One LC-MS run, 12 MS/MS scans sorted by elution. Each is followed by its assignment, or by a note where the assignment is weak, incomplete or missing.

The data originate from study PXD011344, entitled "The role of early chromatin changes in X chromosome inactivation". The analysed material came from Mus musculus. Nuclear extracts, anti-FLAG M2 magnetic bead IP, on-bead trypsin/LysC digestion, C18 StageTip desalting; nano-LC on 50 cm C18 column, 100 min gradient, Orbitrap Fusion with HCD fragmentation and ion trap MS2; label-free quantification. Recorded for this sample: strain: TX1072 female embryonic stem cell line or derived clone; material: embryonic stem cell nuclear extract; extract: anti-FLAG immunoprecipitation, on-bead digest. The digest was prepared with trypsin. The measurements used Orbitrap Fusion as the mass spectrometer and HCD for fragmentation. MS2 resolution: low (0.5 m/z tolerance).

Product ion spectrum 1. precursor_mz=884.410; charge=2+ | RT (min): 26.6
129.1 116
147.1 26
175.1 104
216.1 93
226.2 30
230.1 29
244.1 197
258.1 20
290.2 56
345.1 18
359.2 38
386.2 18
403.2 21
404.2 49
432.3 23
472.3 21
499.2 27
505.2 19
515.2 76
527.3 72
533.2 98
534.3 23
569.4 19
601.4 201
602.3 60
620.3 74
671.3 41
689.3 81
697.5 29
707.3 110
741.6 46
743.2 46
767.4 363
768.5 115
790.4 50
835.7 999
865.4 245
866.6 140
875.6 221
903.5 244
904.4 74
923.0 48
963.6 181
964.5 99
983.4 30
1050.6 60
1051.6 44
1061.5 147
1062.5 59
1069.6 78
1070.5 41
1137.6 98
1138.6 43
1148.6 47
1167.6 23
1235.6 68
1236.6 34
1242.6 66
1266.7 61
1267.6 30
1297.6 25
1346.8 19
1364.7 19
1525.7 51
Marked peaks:
175.1 → y1
290.2 → y2
403.2 → y3
601.4 → y5
865.4 → y7
964.5 → y8
1061.5 → y9
1148.6 → y10
1235.6 → y11
1364.7 → y12
790.4 → y14 2+
404.2 → b4
533.2 → b5
620.3 → b6
707.3 → b7
903.5 → b9
1167.6 → b11
767.4 → y7-H3PO4
963.6 → y9-H3PO4
1050.6 → y10-H3PO4
1137.6 → y11-H3PO4
1266.7 → y12-H3PO4
741.6 → y14-H3PO4 2+
258.1 → b3-H2O
515.2 → b5-H2O
689.3 → b7-H2O
983.4 → b10-NH3
1069.6 → b11-H3PO4
1267.6 → b13-H3PO4
835.7 → parent-H3PO4 2+
875.6 → parent-H2O 2+
534.3 → b5 isotope
904.4 → b9 isotope
1051.6 → y10-H3PO4 isotope
1062.5 → y9 isotope
1070.5 → b11-H3PO4 isotope
1138.6 → y11-H3PO4 isotope
Possible identities:
#1 TSSKESSPVPS[+79.9663]PTLDR	confident

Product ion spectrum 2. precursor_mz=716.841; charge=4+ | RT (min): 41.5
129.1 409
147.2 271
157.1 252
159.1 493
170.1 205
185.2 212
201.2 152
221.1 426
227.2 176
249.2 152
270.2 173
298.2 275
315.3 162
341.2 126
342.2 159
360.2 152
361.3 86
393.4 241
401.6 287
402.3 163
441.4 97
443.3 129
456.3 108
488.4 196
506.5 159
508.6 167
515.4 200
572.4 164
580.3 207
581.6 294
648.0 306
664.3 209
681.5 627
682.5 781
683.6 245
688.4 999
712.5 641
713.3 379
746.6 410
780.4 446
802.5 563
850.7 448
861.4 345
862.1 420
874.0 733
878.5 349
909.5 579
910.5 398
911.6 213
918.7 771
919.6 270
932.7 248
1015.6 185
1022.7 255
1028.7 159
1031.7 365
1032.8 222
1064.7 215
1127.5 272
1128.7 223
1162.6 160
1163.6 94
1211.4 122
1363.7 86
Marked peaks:
147.2 → y1
664.3 → y6
878.5 → y8
1015.6 → y9
508.6 → y9 2+
746.6 → y13 2+
861.4 → y15 2+
918.7 → y16 2+
1031.7 → y18 2+
688.4 → y18 3+
1211.4 → y21 2+
850.7 → y22 3+
315.3 → b2
443.3 → b3
802.5 → b6
401.6 → b6 2+
1028.7 → b8
129.1 → y1-H2O
1022.7 → y18-H2O 2+
298.2 → b2-NH3
1162.6 → y10 or y20 2+
712.5 → parent-H2O 4+
159.1 → imm. W
Possible identities:
#1 WKKPFDPENTEEAEFHVDESTTVK at M+1	leaning
#2 WKKPFDPEN[+0.9840]TEEAEFHVDESTTVK	doubtful
The extra dalton could be deamidation or an isotope peak.

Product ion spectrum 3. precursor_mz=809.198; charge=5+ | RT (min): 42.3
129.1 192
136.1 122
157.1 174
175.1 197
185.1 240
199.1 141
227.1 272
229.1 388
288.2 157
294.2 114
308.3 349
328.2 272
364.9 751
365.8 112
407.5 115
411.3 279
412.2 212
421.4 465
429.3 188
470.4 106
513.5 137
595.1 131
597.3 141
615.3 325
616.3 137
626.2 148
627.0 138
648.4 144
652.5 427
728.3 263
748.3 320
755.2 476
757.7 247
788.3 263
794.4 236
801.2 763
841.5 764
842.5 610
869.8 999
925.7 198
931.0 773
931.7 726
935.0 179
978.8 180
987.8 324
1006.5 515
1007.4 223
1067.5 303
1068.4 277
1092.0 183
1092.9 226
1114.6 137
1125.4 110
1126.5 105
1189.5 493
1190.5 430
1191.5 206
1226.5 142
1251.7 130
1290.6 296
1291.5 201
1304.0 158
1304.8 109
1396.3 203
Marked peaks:
175.1 → y1
987.8 → y18 2+
794.4 → y22 3+
1304.0 → y24 2+
931.0 → y26 3+
1006.5 → y28 3+
1067.5 → y30 3+
615.3 → b5
308.3 → b5 2+
728.3 → b6
364.9 → b6 2+
841.5 → b7
421.4 → b7 2+
513.5 → b9 2+
1251.7 → b11
626.2 → b11 2+
157.1 → y1-H2O
648.4 → y5-H2O
227.1 → b2-NH3
597.3 → b5-H2O
129.1 → a1
136.1 → imm. Y
616.3 → b5 isotope
Possible identities:
#1 RSFSHLLPSPEPSPEGSYVGQHSQGLGGHYADSYLKR at M+1	fairly confident

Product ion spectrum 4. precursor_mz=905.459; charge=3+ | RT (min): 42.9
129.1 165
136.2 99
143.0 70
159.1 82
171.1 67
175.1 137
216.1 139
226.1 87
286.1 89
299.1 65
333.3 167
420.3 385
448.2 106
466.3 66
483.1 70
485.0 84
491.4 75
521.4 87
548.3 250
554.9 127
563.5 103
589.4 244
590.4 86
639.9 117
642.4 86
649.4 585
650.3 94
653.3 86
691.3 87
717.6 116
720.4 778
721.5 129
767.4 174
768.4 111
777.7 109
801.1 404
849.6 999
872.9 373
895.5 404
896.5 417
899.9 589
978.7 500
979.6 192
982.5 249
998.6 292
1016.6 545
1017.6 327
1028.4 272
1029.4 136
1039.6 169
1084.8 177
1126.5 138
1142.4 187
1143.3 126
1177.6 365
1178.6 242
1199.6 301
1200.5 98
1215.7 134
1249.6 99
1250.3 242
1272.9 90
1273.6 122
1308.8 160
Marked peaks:
491.4 → y4
691.3 → y6
1177.6 → y11
589.4 → y11 2+
639.9 → y12 2+
801.1 → y15 2+
849.6 → y16 2+
899.9 → y17 2+
226.1 → b2
1016.6 → b9
129.1 → y1-H2O
998.6 → b9-H2O
1017.6 → b9 isotope
1178.6 → y11 isotope
Possible identities:
#1 KPSDLQFVTPPPQTPSQSSTVDQTK at M+1	leaning

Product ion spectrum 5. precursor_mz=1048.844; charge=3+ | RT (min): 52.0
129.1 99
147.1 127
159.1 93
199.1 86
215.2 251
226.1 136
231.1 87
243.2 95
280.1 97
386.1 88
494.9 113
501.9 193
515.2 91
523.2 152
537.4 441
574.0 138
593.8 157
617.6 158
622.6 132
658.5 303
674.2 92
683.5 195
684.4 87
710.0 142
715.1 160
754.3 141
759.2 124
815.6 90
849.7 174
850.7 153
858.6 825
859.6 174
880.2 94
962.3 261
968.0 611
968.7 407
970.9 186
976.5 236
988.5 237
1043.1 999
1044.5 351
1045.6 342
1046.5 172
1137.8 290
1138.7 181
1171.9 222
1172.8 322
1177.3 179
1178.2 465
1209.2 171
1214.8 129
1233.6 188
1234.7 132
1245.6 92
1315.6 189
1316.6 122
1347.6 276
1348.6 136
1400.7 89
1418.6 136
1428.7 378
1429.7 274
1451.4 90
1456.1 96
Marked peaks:
147.1 → y1
683.5 → y7
754.3 → y8
988.5 → y10
523.2 → y11 2+
574.0 → y12 2+
1233.6 → y13
617.6 → y13 2+
1347.6 → y14
1418.6 → y15
710.0 → y15 2+
858.6 → y18 2+
1451.4 → y28 2+
968.0 → y28 3+
243.2 → b2
1315.6 → b11
658.5 → b11 2+
1428.7 → b12
715.1 → b12 2+
129.1 → y1-H2O
215.2 → a2
684.4 → y7 isotope
1234.7 → y13 isotope
1316.6 → b11 isotope
1348.6 → y14 isotope
1429.7 → b12 isotope
Possible identities:
#1 EIPQAERYQEALPTVANSTGPHAASCFGAK at M+1	fairly confident

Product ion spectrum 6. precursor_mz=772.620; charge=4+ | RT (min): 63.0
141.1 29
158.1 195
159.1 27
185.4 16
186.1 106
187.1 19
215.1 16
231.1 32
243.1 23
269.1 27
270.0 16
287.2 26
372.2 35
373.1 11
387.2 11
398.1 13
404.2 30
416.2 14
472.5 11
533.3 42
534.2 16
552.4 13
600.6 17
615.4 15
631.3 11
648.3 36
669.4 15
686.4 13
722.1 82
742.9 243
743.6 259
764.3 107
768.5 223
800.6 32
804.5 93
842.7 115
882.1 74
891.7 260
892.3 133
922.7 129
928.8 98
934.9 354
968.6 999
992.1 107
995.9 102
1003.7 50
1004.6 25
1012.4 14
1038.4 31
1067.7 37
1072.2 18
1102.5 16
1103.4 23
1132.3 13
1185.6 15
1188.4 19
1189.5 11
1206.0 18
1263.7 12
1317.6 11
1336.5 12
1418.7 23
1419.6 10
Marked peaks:
934.9 → y17 2+
743.6 → b7
372.2 → b7 2+
882.1 → b16 2+
1067.7 → b19 2+
158.1 → y1-H2O
891.7 → y24 3+ or b24 3+
768.5 → parent-H2O 4+
Possible identities:
#1 GYHGDRGSHPRPARFADQQHMDVGPAAR[+0.9840]	doubtful

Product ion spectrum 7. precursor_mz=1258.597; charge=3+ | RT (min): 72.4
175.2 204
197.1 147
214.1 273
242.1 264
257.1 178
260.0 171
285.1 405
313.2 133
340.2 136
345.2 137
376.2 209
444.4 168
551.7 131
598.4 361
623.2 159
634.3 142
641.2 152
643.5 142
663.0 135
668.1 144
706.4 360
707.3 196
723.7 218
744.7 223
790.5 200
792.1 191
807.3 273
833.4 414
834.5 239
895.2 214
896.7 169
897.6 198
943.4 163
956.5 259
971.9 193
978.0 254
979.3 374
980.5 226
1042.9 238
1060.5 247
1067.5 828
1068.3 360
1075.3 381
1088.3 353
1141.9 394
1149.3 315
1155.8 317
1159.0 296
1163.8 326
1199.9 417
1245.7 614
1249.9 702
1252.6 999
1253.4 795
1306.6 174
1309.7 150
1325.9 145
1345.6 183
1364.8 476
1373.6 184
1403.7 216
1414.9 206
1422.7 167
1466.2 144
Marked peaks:
376.2 → y3
833.4 → y7
1088.3 → y20 2+
1245.7 → y23 2+
285.1 → b2
943.4 → b8
1155.8 → b10
897.6 → b16 2+
1149.3 → b21 2+
1249.9 → b23 2+
1306.6 → b24 2+
257.1 → a2 or y2-H2O
1252.6 → parent-H2O 3+
834.5 → y7 isotope
Possible identities:
#1 HFN[+0.9840]QEGTQLVEESVGHCSSLNSNLETVSQEITQK	doubtful
#2 HFNQ[+0.9840]EGTQLVEESVGHCSSLNSNLETVSQEITQK	doubtful
#3 HFNQEGTQ[+0.9840]LVEESVGHCSSLNSNLETVSQEITQK	doubtful
Too few site-determining ions to place the modification firmly.

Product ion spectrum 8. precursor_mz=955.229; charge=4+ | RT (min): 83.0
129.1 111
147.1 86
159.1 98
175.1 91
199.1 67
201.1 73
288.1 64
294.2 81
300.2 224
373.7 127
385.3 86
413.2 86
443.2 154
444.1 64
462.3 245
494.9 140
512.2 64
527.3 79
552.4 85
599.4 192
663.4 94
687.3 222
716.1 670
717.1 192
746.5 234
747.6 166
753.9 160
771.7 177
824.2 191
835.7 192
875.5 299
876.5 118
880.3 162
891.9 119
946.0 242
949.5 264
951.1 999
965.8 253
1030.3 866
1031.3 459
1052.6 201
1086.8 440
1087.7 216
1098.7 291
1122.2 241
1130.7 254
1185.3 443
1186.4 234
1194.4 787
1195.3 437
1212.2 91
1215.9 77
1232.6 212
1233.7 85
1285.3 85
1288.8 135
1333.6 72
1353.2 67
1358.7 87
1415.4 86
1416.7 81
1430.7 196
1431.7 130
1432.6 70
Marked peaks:
175.1 → y1
462.3 → y4
599.4 → y5
746.5 → y6
373.7 → y6 2+
875.5 → y7
494.9 → y8 2+
552.4 → y9 2+
1232.6 → y10
1333.6 → y11
1430.7 → y12
716.1 → y12 2+
1052.6 → y26 3+
300.2 → b3
413.2 → b4
663.4 → b6
835.7 → b14 2+
965.8 → b16 2+
1030.3 → b17 2+
687.3 → b17 3+
1086.8 → b18 2+
753.9 → b19 3+
1194.4 → b20 2+
1415.4 → b24 2+
288.1 → y2-H2O
1185.3 → b20-H2O 2+
385.3 → a4
159.1 → imm. W
876.5 → y7 isotope
1233.7 → y10 isotope
1431.7 → y12 isotope
Possible identities:
#1 LADIIHHWNANRLDLFEISQPTEDLEFHGVMR at M+1	leaning
#2 LADIIHHWNANRLDLFEISQ[+0.9840]PTEDLEFHGVMR	doubtful
The extra dalton could be deamidation or an isotope peak.

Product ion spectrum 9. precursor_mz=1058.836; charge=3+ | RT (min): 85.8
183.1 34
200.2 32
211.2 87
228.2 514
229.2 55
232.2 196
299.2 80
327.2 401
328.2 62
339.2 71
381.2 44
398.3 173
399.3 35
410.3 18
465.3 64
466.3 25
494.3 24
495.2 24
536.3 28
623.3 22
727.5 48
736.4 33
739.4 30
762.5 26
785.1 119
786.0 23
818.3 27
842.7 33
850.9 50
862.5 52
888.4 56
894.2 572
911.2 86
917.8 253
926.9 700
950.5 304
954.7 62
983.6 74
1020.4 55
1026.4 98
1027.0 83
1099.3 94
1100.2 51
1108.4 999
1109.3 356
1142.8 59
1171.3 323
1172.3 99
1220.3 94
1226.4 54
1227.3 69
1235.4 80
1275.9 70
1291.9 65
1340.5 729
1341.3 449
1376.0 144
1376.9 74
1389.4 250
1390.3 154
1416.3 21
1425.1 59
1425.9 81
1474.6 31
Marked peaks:
232.2 → y2
494.3 → y4
623.3 → y5
727.5 → y12 2+
785.1 → y13 2+
842.7 → y14 2+
911.2 → y15 2+
954.7 → y16 2+
1108.4 → y19 2+
1220.3 → y21 2+
894.2 → y23 3+
1389.4 → y24 2+
926.9 → y24 3+
228.2 → b2
327.2 → b3
398.3 → b4
495.2 → b5
736.4 → b7
1099.3 → y19-H2O 2+
1142.8 → y20-H3PO4 2+
1171.3 → y21-H3PO4 2+
1235.4 → y22-H3PO4 2+
1376.0 → y25-H3PO4 2+
917.8 → y25-H3PO4 3+
211.2 → b2-NH3
381.2 → b4-NH3
862.5 → b9-H3PO4
200.2 → a2
299.2 → a3
950.5 → y25 3+ or y26-H3PO4 3+
1340.5 → y23 2+ or y24-H3PO4 2+
1026.4 → parent-H3PO4 3+
399.3 → b4 isotope
Possible identities:
#1 VQVAPLQGS[+79.9663]PPLSHDDRGFEVIEEFDGR	fairly confident

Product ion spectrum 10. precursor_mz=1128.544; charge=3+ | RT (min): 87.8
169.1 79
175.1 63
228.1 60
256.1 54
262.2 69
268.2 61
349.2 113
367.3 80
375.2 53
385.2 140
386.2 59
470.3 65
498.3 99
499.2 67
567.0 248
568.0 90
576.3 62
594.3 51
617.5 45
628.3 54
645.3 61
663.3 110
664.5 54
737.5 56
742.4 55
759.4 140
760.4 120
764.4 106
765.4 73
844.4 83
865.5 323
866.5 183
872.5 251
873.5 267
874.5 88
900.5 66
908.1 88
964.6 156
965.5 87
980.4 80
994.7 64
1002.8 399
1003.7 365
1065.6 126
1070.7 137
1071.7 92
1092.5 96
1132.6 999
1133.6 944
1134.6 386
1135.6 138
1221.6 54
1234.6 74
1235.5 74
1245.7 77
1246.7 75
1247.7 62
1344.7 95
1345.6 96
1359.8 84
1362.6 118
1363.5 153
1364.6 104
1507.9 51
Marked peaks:
175.1 → y1
262.2 → y2
349.2 → y3
576.3 → y6
663.3 → y7
764.4 → y8
865.5 → y9
964.6 → y10
1132.6 → y12
567.0 → y12 2+
1245.7 → y13
1359.8 → y14
1002.8 → y20 2+
228.1 → b2
645.3 → y7-H2O
385.2 → b4-NH3
498.3 → b6-H2O
664.5 → y7 isotope
866.5 → y9 isotope
965.5 → y10 isotope
Possible identities:
#1 LNSSGGGDSDM[+15.9949]AAAQPGTEIFNLPAVTTSGAVSSR at M+2	leaning
#2 LNSSGGGDSDMAAAQP[+15.9949]GTEIFNLPAVTTSGAVSSR at M+2	doubtful
Too few site-determining ions to place the modification firmly.

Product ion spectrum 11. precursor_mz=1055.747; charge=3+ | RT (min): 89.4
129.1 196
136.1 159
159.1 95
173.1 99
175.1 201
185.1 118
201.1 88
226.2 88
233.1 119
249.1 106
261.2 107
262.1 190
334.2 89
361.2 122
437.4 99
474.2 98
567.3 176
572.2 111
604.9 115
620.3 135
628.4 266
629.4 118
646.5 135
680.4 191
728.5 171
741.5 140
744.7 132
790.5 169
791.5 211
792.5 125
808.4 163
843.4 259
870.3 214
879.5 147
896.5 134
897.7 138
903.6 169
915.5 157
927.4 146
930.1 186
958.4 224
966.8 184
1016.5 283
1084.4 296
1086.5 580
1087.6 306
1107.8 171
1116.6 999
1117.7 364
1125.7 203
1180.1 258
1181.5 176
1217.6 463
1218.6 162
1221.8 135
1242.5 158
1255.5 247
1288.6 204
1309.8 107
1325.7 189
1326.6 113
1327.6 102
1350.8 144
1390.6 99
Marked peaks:
175.1 → y1
262.1 → y2
567.3 → y5
680.4 → y6
843.4 → y7
958.4 → y8
1086.5 → y10
1217.6 → y11
1288.6 → y12
1350.8 → y24 2+
261.2 → b2
879.5 → b15-H2O 2+
930.1 → b16-H2O 2+
233.1 → a2
136.1 → imm. Y
1087.6 → y10 isotope
1218.6 → y11 isotope
Possible identities:
#1 MEGM[+15.9949]DDDAEDRMSYLTAMGADYLSCDSR at M+1	leaning
#2 MEGMDDDAEDRM[+15.9949]SYLTAMGADYLSCDSR at M+1	doubtful
#3 M[+15.9949]EGMDDDAEDRMSYLTAMGADYLSCDSR at M+1	doubtful
Too few site-determining ions to place the modification firmly.

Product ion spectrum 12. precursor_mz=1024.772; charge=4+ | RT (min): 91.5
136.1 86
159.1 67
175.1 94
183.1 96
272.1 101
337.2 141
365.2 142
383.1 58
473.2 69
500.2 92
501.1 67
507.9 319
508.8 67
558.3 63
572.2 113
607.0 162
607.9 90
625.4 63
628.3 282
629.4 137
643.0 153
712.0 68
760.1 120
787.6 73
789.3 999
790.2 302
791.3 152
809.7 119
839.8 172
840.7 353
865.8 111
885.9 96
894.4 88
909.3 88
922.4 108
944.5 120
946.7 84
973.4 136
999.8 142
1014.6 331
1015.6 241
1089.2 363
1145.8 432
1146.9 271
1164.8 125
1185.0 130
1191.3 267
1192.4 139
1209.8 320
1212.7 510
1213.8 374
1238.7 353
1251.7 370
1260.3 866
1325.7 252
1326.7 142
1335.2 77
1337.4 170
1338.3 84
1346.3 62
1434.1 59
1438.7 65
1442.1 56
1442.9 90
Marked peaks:
175.1 → y1
789.3 → y7
1014.6 → y9
507.9 → y9 2+
1212.7 → y11
607.0 → y11 2+
1325.7 → y12
712.0 → y13 2+
839.8 → y16 2+
500.2 → b4
944.5 → b8
787.6 → b13 2+
865.8 → b14 2+
973.4 → b16 2+
1089.2 → b18 2+
1145.8 → b19 2+
1209.8 → b20 2+
1260.3 → b21 2+
840.7 → b21 3+
1337.4 → b23 2+
1442.9 → b25 2+
1251.7 → b21-H2O 2+
159.1 → imm. W
790.2 → y7 isotope
1015.6 → y9 isotope
1213.8 → y11 isotope
1326.7 → y12 isotope
Possible identities:
#1 RVEDESLDN[+0.9840]TWLNRTDTMIQTPGPLPTPQLTSTVLR	tentative
#2 RVEDESLDNTWLN[+0.9840]RTDTMIQTPGPLPTPQLTSTVLR	doubtful
#3 RVEDESLDNTWLNRTDTMIQ[+0.9840]TPGPLPTPQLTSTVLR	doubtful
Too few site-determining ions to place the modification firmly.